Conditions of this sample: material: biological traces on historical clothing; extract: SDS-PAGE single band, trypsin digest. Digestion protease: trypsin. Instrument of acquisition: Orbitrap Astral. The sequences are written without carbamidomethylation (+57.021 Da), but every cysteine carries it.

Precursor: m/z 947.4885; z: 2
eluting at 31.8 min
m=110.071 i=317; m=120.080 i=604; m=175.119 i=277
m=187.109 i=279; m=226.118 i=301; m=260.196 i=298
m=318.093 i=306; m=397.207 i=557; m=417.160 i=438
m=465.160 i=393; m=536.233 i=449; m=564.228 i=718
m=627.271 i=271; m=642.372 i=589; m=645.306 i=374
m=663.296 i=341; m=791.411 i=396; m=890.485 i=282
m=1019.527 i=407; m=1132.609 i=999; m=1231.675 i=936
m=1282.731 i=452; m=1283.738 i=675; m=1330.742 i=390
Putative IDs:
  VSDDFVVLEVSDTVELK	firm
PTMs: none; Molecular formula: C84H136N18O31; Calculated monoisotopic mass: 1892.9619 Da; Intensity explained: 65%; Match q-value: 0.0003; Precursor neutral mass: 1892.962 Da; Residues whose order the peaks leave open: V1-S2, S11-E15, L16-K17
Marked peaks:
m=110.071 i=317 = none; m=120.080 i=604 = Imm-F; m=175.119 i=277 = none
m=187.109 i=279 = b2; m=226.118 i=301 = none; m=260.196 i=298 = y2
m=318.093 i=306 = int SDD; m=397.207 i=557 = none; m=417.160 i=438 = b4
m=465.160 i=393 = int SDDF; m=536.233 i=449 = a5; m=564.228 i=718 = b5
m=627.271 i=271 = none; m=642.372 i=589 = none; m=645.306 i=374 = none
m=663.296 i=341 = b6; m=791.411 i=396 = y7; m=890.485 i=282 = y8
m=1019.527 i=407 = y9; m=1132.609 i=999 = y10; m=1231.675 i=936 = y11
m=1282.731 i=452 = none; m=1283.738 i=675 = none; m=1330.742 i=390 = y12